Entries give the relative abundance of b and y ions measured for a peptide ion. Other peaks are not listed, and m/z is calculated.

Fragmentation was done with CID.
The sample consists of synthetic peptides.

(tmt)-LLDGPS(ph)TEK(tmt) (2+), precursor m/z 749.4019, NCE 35
'343.254': 60 (b1)
'376.276': 80 (y1)
'456.338': 70 (b2)
'505.318': 30 (y2)
'571.365': 999 (b3)
'606.366': 150 (y3)
'628.387': 50 (b4)
'725.440': 20 (b5)
'773.364': 50 (y4)
'927.439': 420 (y6)
'1042.466': 40 (y7)
'1122.528': 20 (b8)
'1155.550': 10 (y8)

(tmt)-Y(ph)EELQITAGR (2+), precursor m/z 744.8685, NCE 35
'232.140': 80 (y2)
'303.178': 190 (y3)
'404.225': 529 (y4)
'444.251': 10 (y8²⁺)
'473.200': 260 (b1)
'517.309': 529 (y5)
'602.242': 340 (b2)
'645.368': 380 (y6)
'731.285': 669 (b3)
'758.452': 589 (y7)
'844.369': 549 (b4)
'887.495': 380 (y8)
'972.428': 999 (b5)
'1016.537': 300 (y9)
'1085.512': 629 (b6)
'1186.559': 20 (b7)
'1257.597': 50 (b8)
'1314.618': 260 (b9)

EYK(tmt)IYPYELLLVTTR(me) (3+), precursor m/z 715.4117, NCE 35
'290.182': 80 (y2)
'293.113': 50 (b2)
'302.195': 70 (y5²⁺)
'358.737': 20 (y6²⁺)
'382.231': 80 (b4²⁺)
'391.230': 280 (y3)
'415.279': 40 (y7²⁺)
'463.763': 420 (b5²⁺)
'479.800': 40 (y8²⁺)
'490.298': 669 (y4)
'512.289': 90 (b6²⁺)
'561.332': 80 (y9²⁺)
'593.821': 130 (b7²⁺)
'603.382': 729 (y5)
'609.858': 999 (y10²⁺)
'650.371': 400 (b3)
'658.342': 430 (b8²⁺)
'691.390': 559 (y11²⁺)
'747.932': 90 (y12²⁺)
'763.455': 350 (b4)
'771.426': 899 (b10²⁺)
'827.968': 350 (b11²⁺)
'829.551': 280 (y7)
'877.503': 440 (b12²⁺)
'926.518': 629 (b5)
'928.026': 460 (b13²⁺)
'958.593': 210 (y8)
'978.550': 80 (b14²⁺)
'1008.093': 20 (y14²⁺)
'1023.571': 10 (b6)
'1121.656': 90 (y9)
'1186.635': 40 (b7)
'1218.709': 889 (y10)
'1315.677': 10 (b8)
'1381.773': 30 (y11)

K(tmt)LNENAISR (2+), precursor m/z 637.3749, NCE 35
'262.151': 91 (y2)
'345.182': 45 (y6²⁺)
'375.235': 91 (y3)
'402.204': 45 (y7²⁺)
'414.742': 68 (b5²⁺)
'446.272': 114 (y4)
'450.261': 431 (b6²⁺)
'458.746': 295 (y8²⁺)
'471.349': 204 (b2)
'506.803': 45 (b7²⁺)
'550.319': 114 (b8²⁺)
'560.315': 999 (y5)
'585.392': 227 (b3)
'689.358': 68 (y6)
'714.435': 726 (b4)
'803.401': 159 (y7)
'828.478': 204 (b5)
'899.515': 454 (b6)
'916.485': 114 (y8)
'1012.599': 363 (b7)
'1099.631': 545 (b8)

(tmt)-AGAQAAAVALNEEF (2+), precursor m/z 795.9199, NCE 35
'295.129': 10 (y2)
'301.207': 30 (b1)
'358.229': 10 (b2)
'424.171': 10 (y3)
'429.266': 20 (b3)
'538.214': 140 (y4)
'557.324': 200 (b4)
'628.362': 100 (b5)
'651.298': 170 (y5)
'699.399': 240 (b6)
'722.336': 689 (y6)
'770.436': 270 (b7)
'821.404': 150 (y7)
'869.504': 999 (b8)
'892.441': 100 (y8)
'940.541': 280 (b9)
'963.478': 30 (y9)
'1034.515': 30 (y10)
'1053.625': 390 (b10)
'1167.668': 50 (b11)
'1296.711': 40 (b12)

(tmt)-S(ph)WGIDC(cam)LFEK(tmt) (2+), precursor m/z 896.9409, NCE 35
'376.276': 370 (y1)
'397.169': 90 (b1)
'463.254': 50 (y5²⁺)
'505.318': 80 (y2)
'577.310': 20 (y7²⁺)
'583.248': 80 (b2)
'605.821': 20 (y8²⁺)
'640.269': 40 (b3)
'652.387': 180 (y3)
'698.860': 40 (y9²⁺)
'753.353': 260 (b4)
'765.471': 160 (y4)
'868.380': 999 (b5)
'925.501': 709 (y5)
'1028.411': 40 (b6)
'1040.528': 260 (y6)
'1141.495': 60 (b7)
'1153.612': 60 (y7)
'1210.634': 170 (y8)
'1288.563': 50 (b8)
'1396.713': 210 (y9)
'1417.606': 90 (b9)

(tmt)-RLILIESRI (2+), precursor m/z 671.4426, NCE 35
'375.235': 599 (y3)
'386.271': 80 (b1)
'484.329': 40 (b6²⁺)
'527.845': 40 (b7²⁺)
'605.895': 320 (b8²⁺)
'612.439': 40 (b3)
'725.523': 40 (b4)
'730.446': 40 (y6)
'838.608': 80 (b5)
'843.530': 80 (y7)
'956.614': 200 (y8)
'967.650': 999 (b6)
'1054.682': 40 (b7)

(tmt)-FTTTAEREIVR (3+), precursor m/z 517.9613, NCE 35
'175.119': 314 (y1)
'258.661': 19 (y4²⁺)
'274.187': 55 (y2)
'336.711': 278 (y5²⁺)
'377.239': 130 (b1)
'387.271': 278 (y3)
'401.233': 130 (y6²⁺)
'436.751': 55 (y7²⁺)
'478.286': 130 (b2)
'487.275': 74 (y8²⁺)
'537.799': 370 (y9²⁺)
'579.334': 166 (b3)
'583.306': 518 (b8²⁺)
'588.323': 240 (y10²⁺)
'639.848': 647 (b9²⁺)
'672.415': 55 (y5)
'680.382': 259 (b4)
'689.382': 999 (b10²⁺)
'751.419': 111 (b5)
'801.458': 222 (y6)
'880.461': 166 (b6)

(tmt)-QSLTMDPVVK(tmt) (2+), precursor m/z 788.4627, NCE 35
'358.229': 60 (b1)
'376.276': 140 (y1)
'445.261': 50 (b2)
'475.344': 90 (y2)
'558.345': 70 (b3)
'574.413': 10 (y3)
'659.393': 90 (b4)
'671.465': 999 (y4)
'905.460': 909 (b6)
'917.533': 40 (y6)
'1018.580': 70 (y7)
'1101.581': 40 (b8)
'1131.665': 30 (y8)
'1200.650': 60 (b9)
'1218.697': 60 (y9)

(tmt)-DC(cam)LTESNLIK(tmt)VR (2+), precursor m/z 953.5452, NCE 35
'274.187': 20 (y2)
'345.197': 290 (b1)
'486.332': 10 (y6²⁺)
'505.228': 280 (b2)
'529.848': 50 (y7²⁺)
'594.369': 30 (y8²⁺)
'618.312': 250 (b3)
'631.445': 310 (y3)
'644.893': 60 (y9²⁺)
'701.435': 140 (y10²⁺)
'719.360': 230 (b4)
'744.529': 180 (y4)
'781.450': 999 (y11²⁺)
'816.955': 549 (b10²⁺)
'848.402': 659 (b5)
'857.613': 280 (y5)
'866.489': 480 (b11²⁺)
'935.434': 629 (b6)
'971.656': 160 (y6)
'1049.477': 190 (b7)
'1058.688': 769 (y7)
'1162.561': 240 (b8)
'1187.731': 380 (y8)
'1275.645': 190 (b9)
'1288.779': 500 (y9)
'1401.863': 170 (y10)
'1561.893': 290 (y11)
'1632.903': 100 (b10)
'1731.972': 240 (b11)

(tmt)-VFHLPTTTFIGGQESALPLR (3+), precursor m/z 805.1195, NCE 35
'329.239': 20 (b1)
'363.729': 20 (b4²⁺)
'385.256': 330 (y3)
'462.779': 30 (b6²⁺)
'476.307': 40 (b2)
'498.340': 130 (y4)
'513.303': 30 (b7²⁺)
'514.280': 20 (y10²⁺)
'563.827': 50 (b8²⁺)
'569.377': 70 (y5)
'570.822': 30 (y11²⁺)
'613.366': 90 (b3)
'637.361': 310 (b9²⁺)
'644.356': 60 (y12²⁺)
'656.409': 170 (y6)
'693.903': 559 (b10²⁺)
'694.880': 70 (y13²⁺)
'722.414': 370 (b11²⁺)
'726.450': 260 (b4)
'745.404': 40 (y14²⁺)
'750.924': 120 (b12²⁺)
'785.452': 190 (y7)
'814.954': 40 (b13²⁺)
'844.454': 110 (y16²⁺)
'879.475': 180 (b14²⁺)
'900.996': 60 (y17²⁺)
'913.510': 70 (y8)
'922.991': 140 (b15²⁺)
'924.550': 10 (b6)
'958.509': 330 (b16²⁺)
'969.526': 20 (y18²⁺)
'970.532': 140 (y9)
'1015.051': 999 (b17²⁺)
'1027.553': 529 (y10)
'1063.578': 30 (b18²⁺)
'1120.120': 70 (b19²⁺)
'1126.646': 10 (b8)
'1140.637': 200 (y11)
'1273.714': 10 (b9)
'1287.706': 70 (y12)
'1386.798': 10 (b10)
'1388.753': 30 (y13)